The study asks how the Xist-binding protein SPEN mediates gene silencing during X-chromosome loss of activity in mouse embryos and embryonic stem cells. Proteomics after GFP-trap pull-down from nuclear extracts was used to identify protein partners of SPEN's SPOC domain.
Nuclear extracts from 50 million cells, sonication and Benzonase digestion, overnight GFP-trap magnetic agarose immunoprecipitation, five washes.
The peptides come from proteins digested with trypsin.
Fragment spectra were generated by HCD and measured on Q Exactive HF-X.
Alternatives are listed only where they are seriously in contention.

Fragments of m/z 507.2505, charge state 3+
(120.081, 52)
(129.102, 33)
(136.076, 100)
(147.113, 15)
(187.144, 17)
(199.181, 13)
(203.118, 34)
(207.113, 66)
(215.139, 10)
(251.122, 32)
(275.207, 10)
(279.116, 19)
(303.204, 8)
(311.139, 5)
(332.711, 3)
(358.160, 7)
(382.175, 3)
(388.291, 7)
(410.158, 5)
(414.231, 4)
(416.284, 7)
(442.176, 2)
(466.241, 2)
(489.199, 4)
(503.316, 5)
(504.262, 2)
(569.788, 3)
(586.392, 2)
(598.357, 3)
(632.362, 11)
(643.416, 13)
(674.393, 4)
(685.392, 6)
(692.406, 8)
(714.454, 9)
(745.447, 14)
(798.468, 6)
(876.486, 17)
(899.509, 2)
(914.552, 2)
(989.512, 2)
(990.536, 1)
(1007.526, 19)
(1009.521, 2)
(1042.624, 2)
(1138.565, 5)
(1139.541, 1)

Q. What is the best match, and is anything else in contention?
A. AYFMMMLEDIKK (prob. 99%)

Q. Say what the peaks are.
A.
147.113  y1 +K
275.207  y2 +K
388.291  y3 +I
503.316  y4 +D
632.362  y5 +E
745.447  y6 +L
876.486  y7 +M
1007.526  y8 +M
504.262  y8²⁺
1138.565  y9 +M
569.788  y9²⁺
382.175  b3 +AYF
129.102  y1-H2O
989.512  y8-H2O
207.113  a2
251.122  int(FM-CO)
279.116  int(FM)
311.139  int(YF)
358.160  int(LED)
410.158  int(FMM)
442.176  int(YFM)
489.199  int(MLED)
120.081  immonium F
136.076  immonium Y